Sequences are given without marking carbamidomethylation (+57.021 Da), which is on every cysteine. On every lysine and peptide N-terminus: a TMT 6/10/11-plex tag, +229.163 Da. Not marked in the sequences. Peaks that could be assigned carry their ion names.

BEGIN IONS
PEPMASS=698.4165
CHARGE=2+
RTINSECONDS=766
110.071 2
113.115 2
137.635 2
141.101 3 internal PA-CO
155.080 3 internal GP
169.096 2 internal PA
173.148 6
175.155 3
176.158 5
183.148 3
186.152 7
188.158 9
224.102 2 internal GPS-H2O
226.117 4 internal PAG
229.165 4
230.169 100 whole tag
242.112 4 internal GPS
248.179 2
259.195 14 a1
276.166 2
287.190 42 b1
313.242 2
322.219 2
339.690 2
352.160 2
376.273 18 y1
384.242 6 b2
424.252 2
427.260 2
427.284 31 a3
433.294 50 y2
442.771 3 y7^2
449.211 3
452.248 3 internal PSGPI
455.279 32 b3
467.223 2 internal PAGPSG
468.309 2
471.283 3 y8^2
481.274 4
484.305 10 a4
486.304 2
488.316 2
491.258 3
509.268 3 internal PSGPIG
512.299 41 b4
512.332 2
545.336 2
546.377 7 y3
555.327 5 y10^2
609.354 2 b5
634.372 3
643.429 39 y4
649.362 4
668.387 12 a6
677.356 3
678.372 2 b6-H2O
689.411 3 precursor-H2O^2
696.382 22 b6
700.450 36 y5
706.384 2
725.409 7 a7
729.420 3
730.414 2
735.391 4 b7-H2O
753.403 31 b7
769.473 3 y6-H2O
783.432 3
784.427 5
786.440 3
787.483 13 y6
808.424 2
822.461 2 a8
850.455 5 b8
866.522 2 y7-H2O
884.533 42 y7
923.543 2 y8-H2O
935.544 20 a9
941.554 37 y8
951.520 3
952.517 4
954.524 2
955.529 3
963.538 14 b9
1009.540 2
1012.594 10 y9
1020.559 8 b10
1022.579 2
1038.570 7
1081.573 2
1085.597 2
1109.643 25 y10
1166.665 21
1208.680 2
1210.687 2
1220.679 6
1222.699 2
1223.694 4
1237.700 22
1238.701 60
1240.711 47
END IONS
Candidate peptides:
- GPAGPSGPIGK [99%]
PTMs: only the fixed ones
Mass error: -7.4 ppm
Cleavages seen: 10 of 10
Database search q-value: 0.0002
Precursor neutral mass: 1394.818 Da

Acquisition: Protease for the digest: trypsin. Fragmentation mode: HCD.